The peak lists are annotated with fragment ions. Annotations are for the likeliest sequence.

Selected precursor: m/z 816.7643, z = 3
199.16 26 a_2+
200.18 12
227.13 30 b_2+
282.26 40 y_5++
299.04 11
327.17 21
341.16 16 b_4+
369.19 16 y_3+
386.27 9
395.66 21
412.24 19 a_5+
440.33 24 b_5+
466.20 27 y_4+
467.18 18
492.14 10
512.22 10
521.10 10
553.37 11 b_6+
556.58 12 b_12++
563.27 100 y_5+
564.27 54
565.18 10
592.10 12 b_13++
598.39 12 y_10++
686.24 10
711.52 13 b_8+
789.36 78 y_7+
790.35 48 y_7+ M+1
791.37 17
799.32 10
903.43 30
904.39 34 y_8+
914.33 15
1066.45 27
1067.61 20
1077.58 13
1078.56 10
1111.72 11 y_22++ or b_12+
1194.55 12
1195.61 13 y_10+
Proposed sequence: ILGGVISAISEAAAQYN(deam)PEPPPPR (confidence 55%); ILGGVISAISEAAAQ(deam)YNPEPPPPR (confidence 30%)
Same sequence; the site is what is uncertain.
Species: Homo sapiens

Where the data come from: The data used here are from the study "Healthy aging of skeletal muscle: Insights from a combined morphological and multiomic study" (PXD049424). The sample was prepared from Homo sapiens. Cleavage enzyme: trypsin. Which instrument and fragmentation? Orbitrap Fusion Lumos and HCD. Fragment m/z values are accurate only to about 0.5.